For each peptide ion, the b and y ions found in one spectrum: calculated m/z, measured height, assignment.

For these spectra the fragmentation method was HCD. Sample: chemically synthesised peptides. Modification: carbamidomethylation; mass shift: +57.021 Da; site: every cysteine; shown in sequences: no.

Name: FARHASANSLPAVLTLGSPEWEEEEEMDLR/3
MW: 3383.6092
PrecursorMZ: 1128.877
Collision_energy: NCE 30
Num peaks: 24
175.1190 302 y(1)
288.2030 560 y(2)
471.7307 273 b(9)^2
528.2727 430 b(10)^2
576.7991 160 b(11)^2
583.3099 111 b(5)
612.3176 649 b(12)^2
661.8518 552 b(13)^2
663.3130 136 y(5)
718.3939 227 b(14)^2
768.9177 200 b(15)^2
796.3327 157 y(12)^2
825.4597 108 b(16)^2
855.4220 126 b(8)
921.3982 166 y(7)
942.4540 147 b(9)
1055.5381 999 b(10)
1179.4834 128 y(9)
1223.6279 123 b(12)
1322.6964 110 b(13)
1361.6591 115 b(25)^2
1365.5627 282 y(10)
1591.6581 524 y(12)
1735.7115 348 y(14)

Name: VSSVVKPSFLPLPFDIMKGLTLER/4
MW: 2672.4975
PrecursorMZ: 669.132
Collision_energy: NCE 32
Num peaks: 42
175.1190 63 y(1)
187.1077 145 b(2)
274.1397 37 b(3)
304.1616 15 y(2)
373.2082 83 b(4)
408.7505 18 y(7)^2
417.2456 35 y(3)
466.2660 9 b(9)^2
472.2766 47 b(5)
473.9270 101 y(12)^3
511.6217 8 y(13)^3
518.2933 35 y(4)
522.8080 13 b(10)^2
530.8128 20 y(9)^2
543.9726 67 y(14)^3
571.3344 18 b(11)^2
581.6673 11 y(15)^3
588.3263 58 y(10)^2
600.3715 12 b(6)
631.3774 22 y(5)
661.8605 55 y(11)^2
688.3988 164 y(6)
692.0517 11 y(18)^3
710.3868 999 y(12)^2
734.7500 34 y(19)^3
766.9289 99 y(13)^2
784.4564 23 b(8)
807.4505 16 b(15)^2
815.4553 446 y(14)^2
829.8063 82 y(22)^3
858.8170 41 y(23)^3
871.9973 27 y(15)^2
931.5247 170 b(9)
945.5315 29 y(16)^2
947.5342 83 y(8)
1037.5739 103 y(18)^2
1044.6088 94 b(10)
1060.6183 22 y(9)
1175.6453 30 y(10)
1322.7137 19 y(11)
1419.7665 75 y(12)
1629.9033 20 y(14)

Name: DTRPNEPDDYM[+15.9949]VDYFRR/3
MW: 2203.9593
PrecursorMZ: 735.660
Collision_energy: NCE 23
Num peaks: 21
166.1137 20 y(2)^2
175.1190 173 y(1)
217.0819 41 b(2)
321.1795 999 y(4)^2
373.1830 160 b(3)
583.2766 754 y(8)^2
584.2787 144 b(5)
602.2493 65 b(10)^2
640.7900 480 y(9)^2
675.7670 109 b(11)^2
713.3213 259 b(6)
725.3012 65 b(12)^2
746.8299 420 y(11)^2
810.3741 48 b(7)
916.8990 277 y(14)^2
925.4010 393 b(8)
1015.9311 134 b(16)^2
1040.4280 431 b(9)
1203.4912 64 b(10)
1449.5951 44 b(12)
1564.6221 179 b(13)

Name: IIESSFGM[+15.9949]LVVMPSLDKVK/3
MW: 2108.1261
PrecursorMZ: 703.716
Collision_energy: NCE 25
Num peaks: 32
147.1128 10 y(1)
227.1754 298 b(2)
246.1812 4 y(2)
356.2180 59 b(3)
374.2762 18 y(3)
393.7396 38 y(7)^2
443.2500 10 b(4)
459.2599 25 y(8)^2
489.3031 7 y(4)
508.7941 9 y(9)^2
558.3283 9 y(10)^2
614.8703 10 y(11)^2
677.3505 8 b(6)
688.3880 13 y(12)^2
689.4192 11 y(6)
716.8987 63 y(13)^2
734.3719 5 b(7)
786.4720 225 y(7)
790.4330 71 y(14)^2
833.9490 86 y(15)^2
877.4650 289 y(16)^2
881.4073 26 b(8)
917.5125 126 y(8)
941.9863 999 y(17)^2
994.4914 35 b(9)
998.5283 123 y(18)^2
1016.5809 169 y(9)
1093.5598 26 b(10)
1115.6493 52 y(10)
1192.6282 15 b(11)
1228.7334 23 y(11)
1432.7902 10 y(13)